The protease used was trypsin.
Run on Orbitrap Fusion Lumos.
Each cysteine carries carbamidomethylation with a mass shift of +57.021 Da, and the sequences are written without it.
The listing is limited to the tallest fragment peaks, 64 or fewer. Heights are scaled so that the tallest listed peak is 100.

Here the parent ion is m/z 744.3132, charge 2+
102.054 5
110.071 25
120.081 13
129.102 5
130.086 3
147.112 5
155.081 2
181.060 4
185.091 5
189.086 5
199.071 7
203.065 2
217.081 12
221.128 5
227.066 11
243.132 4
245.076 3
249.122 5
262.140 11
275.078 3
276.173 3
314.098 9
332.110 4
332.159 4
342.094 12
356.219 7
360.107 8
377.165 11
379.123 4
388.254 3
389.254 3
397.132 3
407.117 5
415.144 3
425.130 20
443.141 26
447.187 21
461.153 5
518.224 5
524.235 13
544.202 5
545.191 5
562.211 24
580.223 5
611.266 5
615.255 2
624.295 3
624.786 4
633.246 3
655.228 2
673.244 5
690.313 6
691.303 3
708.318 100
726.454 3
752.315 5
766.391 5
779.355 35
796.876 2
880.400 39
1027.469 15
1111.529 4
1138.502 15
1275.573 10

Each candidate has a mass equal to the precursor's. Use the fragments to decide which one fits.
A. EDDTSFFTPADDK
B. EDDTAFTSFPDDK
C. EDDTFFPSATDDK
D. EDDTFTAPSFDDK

Choice D, EDDTFTAPSFDDK.

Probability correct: 99%
Peak assignments:
- 708.318: y6
- 880.400: y8
- 779.355: y7
- 443.141: b4-H2O
- 562.211: PSFDD internal
- 447.187: PSFD internal
- 1027.469: y9
- 120.081: Imm-F
- 524.235: y4
- 342.094: b3-H2O
- 217.081: a2
- 377.165: y3
- 227.066: b2-H2O
- 262.140: y2
- 360.107: b3
- 690.313: y6-H2O
- 185.091: PS internal
- 249.122: TF internal
- 461.153: b4
- 102.054: a1
- 221.128: TF-CO internal
- 147.112: y1
- 611.266: y5
- 129.102: y1-H2O
- 332.110: a3
- 332.159: PSF internal
- 245.076: b2
- 130.086: y1-NH3